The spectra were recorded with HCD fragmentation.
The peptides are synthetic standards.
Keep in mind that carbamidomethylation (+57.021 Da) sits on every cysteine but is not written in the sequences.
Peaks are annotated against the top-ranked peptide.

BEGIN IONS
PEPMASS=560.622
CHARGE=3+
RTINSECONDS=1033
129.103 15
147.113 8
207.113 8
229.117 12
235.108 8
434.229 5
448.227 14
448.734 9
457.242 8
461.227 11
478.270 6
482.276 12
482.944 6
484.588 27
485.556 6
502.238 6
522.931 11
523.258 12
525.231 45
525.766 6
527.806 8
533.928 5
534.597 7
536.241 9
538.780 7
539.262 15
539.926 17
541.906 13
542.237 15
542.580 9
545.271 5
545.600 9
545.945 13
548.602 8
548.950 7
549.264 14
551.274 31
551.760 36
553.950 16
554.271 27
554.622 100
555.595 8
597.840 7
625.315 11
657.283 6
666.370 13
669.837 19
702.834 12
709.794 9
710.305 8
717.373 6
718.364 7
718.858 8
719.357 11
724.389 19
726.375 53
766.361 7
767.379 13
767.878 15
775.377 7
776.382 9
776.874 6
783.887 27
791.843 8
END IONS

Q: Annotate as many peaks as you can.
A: 147.11 y1+, 434.23 y4+, 457.24 y8++, 525.77 y9++, 669.84 y11++, 726.38 y12++, 484.59 y12+++, 783.89 y13++, 522.93 y13+++, 229.12 b2+, 502.24 b4+, 767.38 b6+, 448.23 b7++, 129.10 y1-H2O+, 666.37 y6-H2O+, 448.73 y8-NH3++, 717.37 y12-H2O++, 775.38 y13-NH3++, 554.62 precursor-H2O+++

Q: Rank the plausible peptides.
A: LDLCKHQTIHTGEK - 0.99